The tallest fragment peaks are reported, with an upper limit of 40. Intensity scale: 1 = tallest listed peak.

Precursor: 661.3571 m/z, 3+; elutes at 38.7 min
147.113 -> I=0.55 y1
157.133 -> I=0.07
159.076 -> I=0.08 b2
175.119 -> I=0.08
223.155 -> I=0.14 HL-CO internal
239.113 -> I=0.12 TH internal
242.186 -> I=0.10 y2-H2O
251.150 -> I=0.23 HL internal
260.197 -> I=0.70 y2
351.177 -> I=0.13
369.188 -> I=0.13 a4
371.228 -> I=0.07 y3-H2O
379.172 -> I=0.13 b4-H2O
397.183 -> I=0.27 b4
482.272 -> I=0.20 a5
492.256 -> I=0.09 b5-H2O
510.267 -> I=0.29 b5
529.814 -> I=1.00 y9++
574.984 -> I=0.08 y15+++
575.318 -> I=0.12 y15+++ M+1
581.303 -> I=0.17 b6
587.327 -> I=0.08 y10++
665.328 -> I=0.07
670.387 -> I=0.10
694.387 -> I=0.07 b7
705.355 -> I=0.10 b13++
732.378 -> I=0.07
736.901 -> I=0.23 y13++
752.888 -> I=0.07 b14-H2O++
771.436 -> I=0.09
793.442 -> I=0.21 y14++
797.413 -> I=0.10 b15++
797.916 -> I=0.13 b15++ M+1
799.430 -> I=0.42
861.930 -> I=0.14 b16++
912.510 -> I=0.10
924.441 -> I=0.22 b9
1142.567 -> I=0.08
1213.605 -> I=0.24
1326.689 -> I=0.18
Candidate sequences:
1. TGTHLALDDIRESIAELK, 99%
Precursor error: +0.7 ppm
Share of listed intensity explained: 78%
Bonds covered: 12 of 17
Protein's organism: Aliivibrio salmonicida
Neutral mass: 1981.049 Da
Stretches of unproven order: T1-G2, I10-S13, I14-A15

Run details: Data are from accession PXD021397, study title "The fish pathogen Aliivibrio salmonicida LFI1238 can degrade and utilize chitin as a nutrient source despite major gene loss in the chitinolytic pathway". Taxonomy: Aliivibrio salmonicida LFI1238. Cultures in minimal medium with 1% beta-chitin harvested at mid-exponential phase; supernatant, pellet and chitin-bound fractions; BugBuster lysis, TCA precipitation, short SDS-gel cleanup, in-gel trypsin digestion, C18 ZipTip; label-free LC-MS/MS on Q Exactive. Conditions of this sample: strain: LFI1238; medium: minimal medium with 1% beta-chitin as sole carbon source; time: mid-exponential phase. Enzymatic digestion was performed using trypsin. Instrument = Q Exactive; fragmentation = HCD.